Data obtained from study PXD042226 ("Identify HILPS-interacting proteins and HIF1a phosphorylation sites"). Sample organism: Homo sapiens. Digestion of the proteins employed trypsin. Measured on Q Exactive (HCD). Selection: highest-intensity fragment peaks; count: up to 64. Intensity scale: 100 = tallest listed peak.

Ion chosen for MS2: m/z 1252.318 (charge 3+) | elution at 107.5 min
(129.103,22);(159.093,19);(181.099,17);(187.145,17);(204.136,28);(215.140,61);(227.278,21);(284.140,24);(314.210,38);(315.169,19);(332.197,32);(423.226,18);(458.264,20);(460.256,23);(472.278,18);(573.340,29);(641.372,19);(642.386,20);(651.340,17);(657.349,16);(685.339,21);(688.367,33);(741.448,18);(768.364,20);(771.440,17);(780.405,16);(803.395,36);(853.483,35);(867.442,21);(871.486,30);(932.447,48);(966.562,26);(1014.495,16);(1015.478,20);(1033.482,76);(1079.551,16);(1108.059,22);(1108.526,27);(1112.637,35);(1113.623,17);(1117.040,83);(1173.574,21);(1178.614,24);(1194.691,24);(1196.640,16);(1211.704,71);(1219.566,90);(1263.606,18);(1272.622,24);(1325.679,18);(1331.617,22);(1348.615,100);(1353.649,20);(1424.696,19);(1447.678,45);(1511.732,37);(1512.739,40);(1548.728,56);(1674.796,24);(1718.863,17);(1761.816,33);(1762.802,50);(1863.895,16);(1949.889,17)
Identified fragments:
ion	m/z
y1-H2O	129.103
imm W	159.093
int(TL-CO)	187.145
y2	204.136
int(TL)	215.140
int(PW)	284.140
int(LTV)	314.210
y3-NH3	315.169
y3	332.197
y4	460.256
b5	472.278
y5	573.340
b7	642.386
y6	688.367
y7	803.395
b9-H2O	853.483
b9	871.486
y8	932.447
b10-H2O	966.562
y9-H2O	1015.478
y9	1033.482
y20-NH3²⁺	1108.526
b11	1112.637
y20²⁺	1117.040
y21²⁺	1173.574
b12-NH3	1194.691
b12	1211.704
y10	1219.566
y23-H2O²⁺	1263.606
y23²⁺	1272.622
y11	1348.615
y12	1447.678
y13	1548.728
Assignment: IASTVVAQTLQVPTLPWSGSGLTVEWTEDDLQQGK (99%)
Elemental formula: C167H264N42O56; Theoretical neutral mass: 3753.9101 Da; Backbone bonds with an ion: 19 of 34; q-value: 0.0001; Protein match: Acetyl-CoA carboxylase 2 (ACACB, O00763); Precursor neutral mass: 3753.932 Da; Order not fixed by the main ion series: I1-V5, V6-A7, Q8-T9, L10-Q11, P13-T14, P16-L22, G34-K35